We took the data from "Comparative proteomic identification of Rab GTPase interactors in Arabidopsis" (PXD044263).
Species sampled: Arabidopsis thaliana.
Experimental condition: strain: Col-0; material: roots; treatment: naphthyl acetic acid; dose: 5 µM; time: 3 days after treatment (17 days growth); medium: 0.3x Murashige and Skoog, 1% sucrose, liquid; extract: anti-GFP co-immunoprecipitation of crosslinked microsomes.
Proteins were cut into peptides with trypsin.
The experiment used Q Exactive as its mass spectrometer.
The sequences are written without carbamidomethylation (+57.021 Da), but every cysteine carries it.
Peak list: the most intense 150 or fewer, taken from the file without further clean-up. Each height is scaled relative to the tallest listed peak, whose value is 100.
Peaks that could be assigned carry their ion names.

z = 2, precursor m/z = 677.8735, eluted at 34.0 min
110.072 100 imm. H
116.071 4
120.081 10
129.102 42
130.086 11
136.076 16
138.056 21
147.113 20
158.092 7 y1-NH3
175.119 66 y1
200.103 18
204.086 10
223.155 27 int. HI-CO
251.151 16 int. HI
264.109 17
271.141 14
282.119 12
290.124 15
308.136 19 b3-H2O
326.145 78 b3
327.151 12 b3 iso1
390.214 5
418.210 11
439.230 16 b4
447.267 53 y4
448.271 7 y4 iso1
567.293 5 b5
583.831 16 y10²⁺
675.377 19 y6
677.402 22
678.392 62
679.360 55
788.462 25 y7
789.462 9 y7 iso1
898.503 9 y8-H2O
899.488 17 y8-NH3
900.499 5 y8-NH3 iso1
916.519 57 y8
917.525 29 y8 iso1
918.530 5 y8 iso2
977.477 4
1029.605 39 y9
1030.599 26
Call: STHIQLLDGSKR
Confidence in the match: confident, 99%
Formula: C57H99N19O19; Mass error: -3.0 ppm; Explained intensity: 62%; Order not shown by the fragments: S1-T2, L7-D8, G9-K11